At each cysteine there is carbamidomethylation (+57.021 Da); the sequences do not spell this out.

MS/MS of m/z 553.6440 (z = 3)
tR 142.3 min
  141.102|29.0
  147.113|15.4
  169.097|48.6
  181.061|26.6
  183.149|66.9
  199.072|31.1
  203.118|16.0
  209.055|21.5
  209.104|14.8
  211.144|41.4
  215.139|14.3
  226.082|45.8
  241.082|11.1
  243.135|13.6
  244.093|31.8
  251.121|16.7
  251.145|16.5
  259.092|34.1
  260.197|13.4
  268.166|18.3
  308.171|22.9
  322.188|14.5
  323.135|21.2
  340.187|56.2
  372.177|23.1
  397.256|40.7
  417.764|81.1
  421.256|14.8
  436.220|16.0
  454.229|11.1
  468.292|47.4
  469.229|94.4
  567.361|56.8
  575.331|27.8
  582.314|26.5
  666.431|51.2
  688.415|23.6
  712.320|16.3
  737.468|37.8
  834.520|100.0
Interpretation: ENPLEEIPAVVAHLK (confidence 99%)
Modified residues: none
Elemental formula: C75H123N19O23
Calculated mass: 1657.9039 Da
Mass error: +3.8 ppm
Backbone bonds with an ion: 11 of 14
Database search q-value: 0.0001
Order not fixed by the main ion series: E1-N2, P3-L4
Fragment assignments: 834.520 is y8+; 469.229 is internal PLEE; 417.764 is y8++; 183.149 is internal PL-CO; 567.361 is y5+; 340.187 is internal PLE; 666.431 is y6+; 169.097 is internal PA; 468.292 is y4+; 226.082 is b2-H2O+; 211.144 is internal PL; 397.256 is y3+; 737.468 is y7+; 259.092 is internal EE; 244.093 is b2+; 141.102 is internal PA-CO; 575.331 is internal PAVVAH; 582.314 is internal PLEEI; 372.177 is internal LEE; 308.171 is internal VAH; 323.135 is b3-H2O+; 268.166 is internal PAV; 712.320 is b6+; 436.220 is b4-H2O+; 147.113 is y1+; 209.104 is internal AH; 421.256 is internal VAHL; 322.188 is internal AHL; 215.139 is internal LE-CO; 243.135 is internal LE; 260.197 is y2+; 454.229 is b4+; 241.082 is internal EE-H2O

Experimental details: The study covers Caenorhabditis elegans and Homo sapiens. The proteins underwent trypsin digestion. Tandem mass spectra were obtained on Q Exactive HF by means of HCD fragmentation.